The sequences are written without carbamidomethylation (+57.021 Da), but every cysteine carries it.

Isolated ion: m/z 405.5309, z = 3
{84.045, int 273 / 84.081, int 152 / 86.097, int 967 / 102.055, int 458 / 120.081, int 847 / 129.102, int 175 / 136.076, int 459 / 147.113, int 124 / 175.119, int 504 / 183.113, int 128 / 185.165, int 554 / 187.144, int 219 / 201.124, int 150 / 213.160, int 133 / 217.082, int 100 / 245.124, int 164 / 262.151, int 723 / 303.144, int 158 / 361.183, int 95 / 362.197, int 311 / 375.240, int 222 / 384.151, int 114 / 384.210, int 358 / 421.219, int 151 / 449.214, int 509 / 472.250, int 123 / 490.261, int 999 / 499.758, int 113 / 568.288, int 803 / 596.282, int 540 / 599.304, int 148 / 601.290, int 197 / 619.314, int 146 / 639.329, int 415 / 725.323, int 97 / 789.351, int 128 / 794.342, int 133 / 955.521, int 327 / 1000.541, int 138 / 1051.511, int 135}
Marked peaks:
* 175.119 = y1
* 262.151 = y2
* 375.240 = y3
* 490.261 = y4
* 1051.511 = y8
* 449.214 = b3
* 596.282 = b4
* 725.323 = b5
* 245.124 = y2-NH3
* 472.250 = y4-H2O
* 601.290 = y5-H2O
* 303.144 = b2-NH3
* 421.219 = a3
* 568.288 = a4
* 183.113 = internal IS-H2O
* 201.124 = internal IS
* 84.045 = imm E-H2O
* 86.097 = imm L/I
* 102.055 = imm E
* 120.081 = imm F
* 136.076 = imm Y
Best match: YREFES[Formyl]ISR
Match probability: 90%
Also possible: nothing close
Mods: formylation on S6; Calculated mass: 1213.5728 Da; Intensity explained: 69%; Cleavages seen: 7 of 8; Neutral mass: 1213.571 Da; Order taken from the database: R2-E3

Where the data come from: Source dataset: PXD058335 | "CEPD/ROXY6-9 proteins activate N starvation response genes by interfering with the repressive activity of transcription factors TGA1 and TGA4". The sample material stems from Arabidopsis thaliana. Experimental condition: strain: Col-0; material: root; treatment: biotin 150 µM, 1 h; extract: streptavidin pull-down of biotinylated proteins. The proteins had been digested by trypsin. Instrument of acquisition: Q Exactive HF. Where isotope peaks gave a fragment's charge, it was converted to its singly charged m/z.